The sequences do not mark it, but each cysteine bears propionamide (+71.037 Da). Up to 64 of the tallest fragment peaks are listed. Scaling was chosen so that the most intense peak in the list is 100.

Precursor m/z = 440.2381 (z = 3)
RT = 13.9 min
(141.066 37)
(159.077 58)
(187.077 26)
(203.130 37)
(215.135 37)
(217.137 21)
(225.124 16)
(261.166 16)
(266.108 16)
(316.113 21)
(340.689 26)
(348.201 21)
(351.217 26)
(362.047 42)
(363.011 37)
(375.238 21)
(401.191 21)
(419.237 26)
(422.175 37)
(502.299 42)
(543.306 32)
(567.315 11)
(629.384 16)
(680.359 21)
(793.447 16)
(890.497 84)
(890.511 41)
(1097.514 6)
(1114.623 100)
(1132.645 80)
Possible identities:
1) GEELPLHAPLDK: 99%
Modified residues: none | Error: -0.3 ppm | Cleavages seen: 6 of 11 | Taxon: Dicentrarchus labrax
Identified fragments: [(1114.623, "y10-H2O"), (1132.645, "y10"), (159.077, "a2"), (502.299, "y9++"), (890.511, "y8"), (543.306, "y5"), (340.689, "y6++"), (419.237, "int(PLHA)"), (316.113, "b3"), (348.201, "int(PLH)"), (680.359, "y6"), (793.447, "y7")]

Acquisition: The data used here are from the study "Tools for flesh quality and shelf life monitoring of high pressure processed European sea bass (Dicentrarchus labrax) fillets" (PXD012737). The sample material stems from Dicentrarchus labrax. The sample: run type: pooled QC. The proteins were cleaved with trypsin. MS instrument: TripleTOF 5600.